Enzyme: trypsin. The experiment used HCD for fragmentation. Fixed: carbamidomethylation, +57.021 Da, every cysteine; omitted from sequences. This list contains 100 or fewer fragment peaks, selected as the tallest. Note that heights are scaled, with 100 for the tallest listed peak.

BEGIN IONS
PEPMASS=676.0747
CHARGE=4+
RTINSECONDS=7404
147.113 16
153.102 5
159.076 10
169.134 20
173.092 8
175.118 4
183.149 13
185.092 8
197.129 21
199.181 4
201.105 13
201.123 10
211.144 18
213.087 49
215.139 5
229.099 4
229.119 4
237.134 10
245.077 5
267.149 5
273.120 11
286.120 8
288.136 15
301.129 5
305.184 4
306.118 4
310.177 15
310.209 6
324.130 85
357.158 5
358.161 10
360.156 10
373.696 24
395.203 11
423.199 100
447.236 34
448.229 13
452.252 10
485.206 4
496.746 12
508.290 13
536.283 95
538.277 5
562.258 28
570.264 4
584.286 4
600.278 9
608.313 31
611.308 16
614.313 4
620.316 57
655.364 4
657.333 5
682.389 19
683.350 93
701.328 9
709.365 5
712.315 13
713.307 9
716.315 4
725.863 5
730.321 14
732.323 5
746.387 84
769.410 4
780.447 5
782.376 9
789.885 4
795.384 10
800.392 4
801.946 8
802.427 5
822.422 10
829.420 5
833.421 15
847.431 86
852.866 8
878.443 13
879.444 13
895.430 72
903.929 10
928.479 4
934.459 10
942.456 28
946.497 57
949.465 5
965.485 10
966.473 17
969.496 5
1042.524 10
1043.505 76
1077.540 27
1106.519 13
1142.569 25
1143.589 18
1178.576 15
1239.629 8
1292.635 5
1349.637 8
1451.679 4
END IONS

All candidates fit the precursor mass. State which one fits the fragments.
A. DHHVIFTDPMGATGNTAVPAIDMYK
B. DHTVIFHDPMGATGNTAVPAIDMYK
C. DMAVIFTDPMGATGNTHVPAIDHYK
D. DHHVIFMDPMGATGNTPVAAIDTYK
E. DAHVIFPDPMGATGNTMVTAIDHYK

E.

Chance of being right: 0.99
Peak identities: 147.113 is y1, 159.076 is a2, 173.092 is int AT, 185.092 is int PD-CO, 201.105 is int PM-CO, 201.123 is int VT, 213.087 is int PD, 229.099 is int PM, 229.119 is int ID, 237.134 is int HV, 273.120 is y4-NH3^2, 286.120 is int PMG, 301.129 is int HY, 306.118 is b3-H2O, 310.177 is y2, 324.130 is b3, 357.158 is int PMGA, 360.156 is int FPD, 373.696 is y6^2, 395.203 is a4, 423.199 is b4, 447.236 is y3, 496.746 is b9^2, 508.290 is a5, 536.283 is b5, 562.258 is y4, 657.333 is y5-H2O, 683.350 is b6, 725.863 is y13^2, 746.387 is y6, 789.885 is y15^2, 829.420 is y7-H2O, 847.431 is y7, 895.430 is b8, 903.929 is y17^2, 928.479 is y8-H2O, 946.497 is y8, 1077.540 is y9, 1178.576 is y10, 1292.635 is y11, 1349.637 is y12